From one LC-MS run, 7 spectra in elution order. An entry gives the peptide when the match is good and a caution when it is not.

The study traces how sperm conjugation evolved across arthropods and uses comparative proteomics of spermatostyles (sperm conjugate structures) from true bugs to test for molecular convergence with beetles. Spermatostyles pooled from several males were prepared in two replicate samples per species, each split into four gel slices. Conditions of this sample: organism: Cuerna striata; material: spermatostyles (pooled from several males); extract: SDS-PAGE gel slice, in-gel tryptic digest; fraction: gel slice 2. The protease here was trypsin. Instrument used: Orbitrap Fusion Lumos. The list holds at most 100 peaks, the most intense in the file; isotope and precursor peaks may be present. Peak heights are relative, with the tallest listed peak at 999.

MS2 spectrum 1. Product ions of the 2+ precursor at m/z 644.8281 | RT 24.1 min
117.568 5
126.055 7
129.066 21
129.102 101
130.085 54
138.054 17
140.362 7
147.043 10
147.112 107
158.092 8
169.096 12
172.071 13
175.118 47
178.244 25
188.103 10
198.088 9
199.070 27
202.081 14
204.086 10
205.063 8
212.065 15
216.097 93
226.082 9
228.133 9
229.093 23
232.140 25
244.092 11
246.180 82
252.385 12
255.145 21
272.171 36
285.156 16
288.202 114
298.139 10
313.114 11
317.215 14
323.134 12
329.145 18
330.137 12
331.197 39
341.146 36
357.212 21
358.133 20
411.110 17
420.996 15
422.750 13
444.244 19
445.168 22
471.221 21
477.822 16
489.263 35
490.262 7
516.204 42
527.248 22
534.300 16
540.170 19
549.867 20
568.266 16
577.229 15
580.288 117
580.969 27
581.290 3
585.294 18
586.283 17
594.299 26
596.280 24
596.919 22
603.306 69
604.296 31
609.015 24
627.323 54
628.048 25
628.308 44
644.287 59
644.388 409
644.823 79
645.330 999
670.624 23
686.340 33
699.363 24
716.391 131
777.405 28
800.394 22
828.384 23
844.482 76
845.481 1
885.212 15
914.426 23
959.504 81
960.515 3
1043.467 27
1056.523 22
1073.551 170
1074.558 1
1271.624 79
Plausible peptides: not identified

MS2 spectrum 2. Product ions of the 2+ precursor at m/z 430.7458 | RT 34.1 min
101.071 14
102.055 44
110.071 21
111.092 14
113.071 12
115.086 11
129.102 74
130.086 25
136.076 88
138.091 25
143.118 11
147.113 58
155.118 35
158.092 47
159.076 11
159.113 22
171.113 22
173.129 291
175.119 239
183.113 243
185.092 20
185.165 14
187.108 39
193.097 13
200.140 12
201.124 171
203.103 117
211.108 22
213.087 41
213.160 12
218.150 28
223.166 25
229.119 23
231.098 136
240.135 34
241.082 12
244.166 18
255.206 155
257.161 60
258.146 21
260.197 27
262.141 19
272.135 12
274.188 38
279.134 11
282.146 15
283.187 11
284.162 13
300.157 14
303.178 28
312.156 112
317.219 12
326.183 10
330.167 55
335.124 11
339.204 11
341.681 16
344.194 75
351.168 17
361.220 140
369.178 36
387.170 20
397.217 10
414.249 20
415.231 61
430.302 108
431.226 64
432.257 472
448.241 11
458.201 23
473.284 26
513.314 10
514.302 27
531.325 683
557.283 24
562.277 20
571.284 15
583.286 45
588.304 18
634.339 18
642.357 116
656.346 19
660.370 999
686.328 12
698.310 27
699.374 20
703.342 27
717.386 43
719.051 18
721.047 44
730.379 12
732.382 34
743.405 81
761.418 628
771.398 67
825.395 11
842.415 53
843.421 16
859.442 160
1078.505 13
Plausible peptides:
- VTEVASVR	0.90
Ions assigned:
y1	175.12
y2	274.19
y3	361.22
y5	531.33
y6	660.37
y7	761.42
b2	201.12
b3	330.17
y1-NH3	158.09
y2-NH3	257.16
y3-NH3	344.19
y4-H2O	414.25
y4-NH3	415.23
y5-H2O	513.31
y5-NH3	514.30
y6-H2O	642.36
y7-H2O	743.41
b2-H2O	183.11
b3-H2O	312.16
a2	173.13
internal-VA-CO	143.12
internal-AS	159.08
internal-SV-CO	159.11
internal-VA	171.11
internal-SV	187.11
internal-TE-CO	203.10
internal-EV-H2O	211.11
internal-TE-H2O	213.09
internal-EV	229.12
internal-TE	231.10
internal-VAS-H2O	240.14
internal-VAS	258.15
internal-EVA-H2O	282.15
internal-EVA	300.16
immonium E	102.06
Likely also present: RDDALNR (2+, m/z 430.22): b2 272.14, b4 458.20, y4 473.28, b5 571.28, y6 703.34

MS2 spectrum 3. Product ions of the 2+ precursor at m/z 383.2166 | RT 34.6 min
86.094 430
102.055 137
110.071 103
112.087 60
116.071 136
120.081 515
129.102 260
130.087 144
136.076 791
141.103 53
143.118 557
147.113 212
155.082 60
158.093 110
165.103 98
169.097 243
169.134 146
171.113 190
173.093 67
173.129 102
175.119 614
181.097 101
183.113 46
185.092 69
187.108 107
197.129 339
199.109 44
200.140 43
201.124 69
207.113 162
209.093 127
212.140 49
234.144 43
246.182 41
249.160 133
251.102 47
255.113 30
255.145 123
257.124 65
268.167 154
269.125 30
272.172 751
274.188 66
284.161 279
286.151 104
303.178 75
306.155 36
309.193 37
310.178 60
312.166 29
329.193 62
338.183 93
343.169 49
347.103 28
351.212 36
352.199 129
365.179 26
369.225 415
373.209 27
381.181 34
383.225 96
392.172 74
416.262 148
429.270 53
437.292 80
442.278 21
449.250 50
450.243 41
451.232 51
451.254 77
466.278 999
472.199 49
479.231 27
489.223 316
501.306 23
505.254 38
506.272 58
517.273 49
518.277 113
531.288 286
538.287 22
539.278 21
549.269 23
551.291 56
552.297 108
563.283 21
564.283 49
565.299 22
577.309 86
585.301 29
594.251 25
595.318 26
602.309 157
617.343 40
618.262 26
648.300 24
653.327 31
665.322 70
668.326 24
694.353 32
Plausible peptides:
- GLEPPPR	0.80
Ions assigned:
y1	175.12
y2	272.17
y3	369.23
y4	466.28
y5	595.32
b2	171.11
y1-NH3	158.09
y2-NH3	255.15
y3-H2O	351.21
y3-NH3	352.20
y4-NH3	449.25
y5-H2O	577.31
a2	143.12
immonium E	102.06
immonium R-NH3	112.09

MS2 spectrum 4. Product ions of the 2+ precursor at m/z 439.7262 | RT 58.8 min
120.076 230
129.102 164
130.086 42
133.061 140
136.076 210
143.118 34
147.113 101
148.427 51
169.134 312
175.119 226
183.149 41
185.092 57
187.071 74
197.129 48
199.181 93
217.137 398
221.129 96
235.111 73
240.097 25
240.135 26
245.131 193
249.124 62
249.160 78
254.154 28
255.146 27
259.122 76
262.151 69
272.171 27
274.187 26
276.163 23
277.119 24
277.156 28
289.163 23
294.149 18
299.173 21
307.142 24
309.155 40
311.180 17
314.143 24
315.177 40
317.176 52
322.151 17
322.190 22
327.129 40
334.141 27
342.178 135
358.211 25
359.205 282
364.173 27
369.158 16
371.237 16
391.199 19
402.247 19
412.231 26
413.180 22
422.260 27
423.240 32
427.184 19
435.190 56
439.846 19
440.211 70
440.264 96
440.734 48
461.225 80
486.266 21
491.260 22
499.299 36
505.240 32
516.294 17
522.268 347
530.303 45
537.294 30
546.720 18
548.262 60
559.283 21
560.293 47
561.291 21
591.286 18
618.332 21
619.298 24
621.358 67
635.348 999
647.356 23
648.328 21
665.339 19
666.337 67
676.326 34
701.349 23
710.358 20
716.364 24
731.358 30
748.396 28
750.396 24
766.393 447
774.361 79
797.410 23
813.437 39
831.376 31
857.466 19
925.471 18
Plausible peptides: no peptide assigned
Part of the spectrum fits: IMLYPSR (2+, m/z 440.24): y1 175.12, b2 245.13, y2 262.15, y3 359.21, y4 522.27, b5 618.33, y5 635.35, y6 766.39

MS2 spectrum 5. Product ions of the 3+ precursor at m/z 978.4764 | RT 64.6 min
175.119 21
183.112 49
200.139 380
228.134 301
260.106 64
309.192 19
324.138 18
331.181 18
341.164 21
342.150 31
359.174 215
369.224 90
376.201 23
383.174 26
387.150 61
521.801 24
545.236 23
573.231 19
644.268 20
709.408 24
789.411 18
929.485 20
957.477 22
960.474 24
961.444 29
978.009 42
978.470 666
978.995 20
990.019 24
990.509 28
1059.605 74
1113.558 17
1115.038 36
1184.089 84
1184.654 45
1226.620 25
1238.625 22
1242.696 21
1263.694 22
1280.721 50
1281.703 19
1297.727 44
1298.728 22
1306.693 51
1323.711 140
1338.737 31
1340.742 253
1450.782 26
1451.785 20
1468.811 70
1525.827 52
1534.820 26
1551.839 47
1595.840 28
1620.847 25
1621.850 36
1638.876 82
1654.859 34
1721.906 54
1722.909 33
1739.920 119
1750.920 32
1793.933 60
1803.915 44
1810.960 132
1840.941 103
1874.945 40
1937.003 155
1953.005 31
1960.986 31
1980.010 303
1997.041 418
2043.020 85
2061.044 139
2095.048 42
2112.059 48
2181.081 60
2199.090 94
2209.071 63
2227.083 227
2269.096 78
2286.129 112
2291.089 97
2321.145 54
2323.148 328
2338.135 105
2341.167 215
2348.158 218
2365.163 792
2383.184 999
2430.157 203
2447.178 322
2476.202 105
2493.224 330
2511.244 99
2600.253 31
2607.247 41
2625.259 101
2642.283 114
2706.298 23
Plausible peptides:
- NLMQPSSDWATSM[Oxidation]QPPSPPRPSRPPR	0.90
Ions assigned:
y1	175.12
y3	369.22
y6	709.41
y9	1059.61
y12	1340.74
y13	1468.81
y16	1803.92
y17	1874.95
y18	2061.04
y22	2447.18
y24	2706.30
b2	228.13
b3	359.17
y9-NH3++	521.80
y12-NH3	1323.71
y14-CH4SO	1551.84
y15-CH4SO	1638.88
y16-CH4SO	1739.92
y17-CH4SO	1810.96
y18-CH4SO	1997.04
y18-H2O	2043.02
y19-CH4SO	2112.06
y20-CH4SO	2199.09
y21-CH4SO	2286.13
y22-CH4SO	2383.18
y22-NH3	2430.16
y23-CH4SO	2511.24
y24-CH4SO	2642.28
b3-H2O	341.16
b3-NH3	342.15
a2	200.14
a3	331.18
parent+++	978.47
internal-PSSD	387.15
internal-PSSDW	573.23
internal-PSSDWA	644.27

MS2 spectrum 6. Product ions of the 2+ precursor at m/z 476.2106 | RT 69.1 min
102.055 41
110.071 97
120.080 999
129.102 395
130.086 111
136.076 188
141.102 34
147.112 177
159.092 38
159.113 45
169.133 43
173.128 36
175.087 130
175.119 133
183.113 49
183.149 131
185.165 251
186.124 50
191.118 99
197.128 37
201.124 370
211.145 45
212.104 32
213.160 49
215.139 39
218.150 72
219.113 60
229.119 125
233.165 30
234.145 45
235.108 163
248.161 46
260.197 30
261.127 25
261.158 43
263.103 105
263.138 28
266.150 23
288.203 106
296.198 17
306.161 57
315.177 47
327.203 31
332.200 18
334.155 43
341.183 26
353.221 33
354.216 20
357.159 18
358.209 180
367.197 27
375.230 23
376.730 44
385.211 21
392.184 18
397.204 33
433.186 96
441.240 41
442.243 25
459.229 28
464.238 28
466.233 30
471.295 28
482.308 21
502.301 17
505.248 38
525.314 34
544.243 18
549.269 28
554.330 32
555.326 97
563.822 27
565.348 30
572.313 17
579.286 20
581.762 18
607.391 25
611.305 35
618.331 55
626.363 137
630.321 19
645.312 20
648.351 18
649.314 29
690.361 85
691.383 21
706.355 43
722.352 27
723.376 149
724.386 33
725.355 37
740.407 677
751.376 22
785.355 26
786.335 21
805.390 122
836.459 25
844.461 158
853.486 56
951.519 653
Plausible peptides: unassigned

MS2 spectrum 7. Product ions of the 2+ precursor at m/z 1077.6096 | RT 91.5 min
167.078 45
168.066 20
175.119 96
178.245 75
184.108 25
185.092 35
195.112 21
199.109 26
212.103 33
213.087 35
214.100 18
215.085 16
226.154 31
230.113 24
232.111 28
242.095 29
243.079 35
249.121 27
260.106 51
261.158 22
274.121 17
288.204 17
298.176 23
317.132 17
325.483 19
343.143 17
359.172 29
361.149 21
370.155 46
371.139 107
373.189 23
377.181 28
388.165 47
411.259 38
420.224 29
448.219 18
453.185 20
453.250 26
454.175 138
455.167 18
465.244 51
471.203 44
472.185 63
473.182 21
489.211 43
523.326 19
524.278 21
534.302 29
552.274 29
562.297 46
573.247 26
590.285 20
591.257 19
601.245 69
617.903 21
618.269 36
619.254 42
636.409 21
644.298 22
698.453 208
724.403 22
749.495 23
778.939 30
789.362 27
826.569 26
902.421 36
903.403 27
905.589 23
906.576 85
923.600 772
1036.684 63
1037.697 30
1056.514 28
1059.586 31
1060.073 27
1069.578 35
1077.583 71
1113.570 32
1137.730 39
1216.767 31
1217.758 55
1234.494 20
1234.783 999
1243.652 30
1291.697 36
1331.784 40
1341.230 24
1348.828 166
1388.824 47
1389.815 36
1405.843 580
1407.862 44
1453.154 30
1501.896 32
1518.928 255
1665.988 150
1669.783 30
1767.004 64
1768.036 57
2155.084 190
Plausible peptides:
- QMQTFLGNPTIPKPSIILR	0.99
Ions assigned:
y1	175.12
y2	288.20
y6	698.45
y8	923.60
y9	1036.68
y10	1137.73
y11	1234.78
y12	1348.83
y13	1405.84
y14	1518.93
y15	1665.99
b2	260.11
b3	388.17
b4	489.21
y8-H2O	905.59
y8-NH3	906.58
y11-H2O	1216.77
y11-NH3	1217.76
y12-NH3	1331.78
y13-NH3	1388.82
y14-NH3	1501.90
b2-H2O	242.10
b2-NH3	243.08
b3-H2O	370.16
b3-NH3	371.14
b4-H2O	471.20
b4-NH3	472.19
b5-H2O	618.27
b5-NH3	619.25
b7-NH3	789.36
b8-H2O	902.42
b8-NH3	903.40
a2	232.11
internal-NP-CO	184.11
internal-PS	185.09
internal-PT	199.11
internal-NP	212.10
internal-PK	226.15
internal-QT	230.11
internal-TF	249.12
internal-FL	261.16
internal-PSI	298.18
internal-QTF-H2O	359.17
internal-QTF	377.18
internal-PSII	411.26
internal-PKPSI	523.33
internal-PKPSII	636.41